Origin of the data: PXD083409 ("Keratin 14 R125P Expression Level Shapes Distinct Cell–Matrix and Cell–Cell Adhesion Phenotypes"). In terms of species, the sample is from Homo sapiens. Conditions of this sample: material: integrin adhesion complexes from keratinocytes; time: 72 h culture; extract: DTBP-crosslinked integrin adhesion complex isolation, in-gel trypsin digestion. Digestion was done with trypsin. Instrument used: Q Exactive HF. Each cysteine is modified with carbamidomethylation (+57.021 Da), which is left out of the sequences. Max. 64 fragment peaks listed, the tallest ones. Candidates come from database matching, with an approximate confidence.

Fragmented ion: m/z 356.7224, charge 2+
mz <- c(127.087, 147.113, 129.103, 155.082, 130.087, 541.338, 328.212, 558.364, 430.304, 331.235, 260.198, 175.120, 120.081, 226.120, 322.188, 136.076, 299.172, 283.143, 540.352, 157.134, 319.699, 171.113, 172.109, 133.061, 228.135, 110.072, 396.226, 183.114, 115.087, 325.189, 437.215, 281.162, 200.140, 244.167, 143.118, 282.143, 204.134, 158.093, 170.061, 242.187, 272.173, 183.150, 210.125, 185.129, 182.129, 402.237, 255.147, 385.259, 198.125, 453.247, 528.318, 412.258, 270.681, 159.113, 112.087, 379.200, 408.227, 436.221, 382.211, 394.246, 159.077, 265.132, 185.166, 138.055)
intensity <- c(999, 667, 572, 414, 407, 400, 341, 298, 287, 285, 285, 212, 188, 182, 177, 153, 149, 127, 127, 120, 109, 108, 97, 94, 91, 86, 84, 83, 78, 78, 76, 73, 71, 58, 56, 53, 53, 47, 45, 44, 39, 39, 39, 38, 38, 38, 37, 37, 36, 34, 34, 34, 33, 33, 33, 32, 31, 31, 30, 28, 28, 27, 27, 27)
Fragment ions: 147.113 y1 | 260.198 y2 | 331.235 y3 | 430.304 y4 | 558.364 y5 | 328.212 y6²⁺ | 155.082 b2 | 283.143 b3 | 382.211 b4 | 453.247 b5 | 129.103 y1-H2O | 130.087 y1-NH3 | 242.187 y2-H2O | 541.338 y5-NH3 | 319.699 y6-NH3²⁺ | 265.132 b3-H2O | 436.221 b5-NH3 | 127.087 a2 | 255.147 a3 | 143.118 internal-VA-CO | 157.134 internal-AL-CO | 171.113 internal-VA | 185.129 internal-AL | 198.125 internal-PQ-CO | 200.140 internal-QV-CO | 226.120 internal-PQ | 228.135 internal-QV | 299.172 internal-QVA | 325.189 internal-PQV | 396.226 internal-PQVA | 412.258 internal-QVAL
Ranking:
1) GPQVALK, 99%
Calculated mass: 711.4279 Da
Precursor mass error: +3.3 ppm
Share of listed intensity explained: 74%
Bonds covered: 6 of 6
Source protein: Neuroblast differentiation-associated protein AHNAK (AHNAK, Q09666)
Neutral mass: 711.430 Da
Residues whose order the peaks leave open: none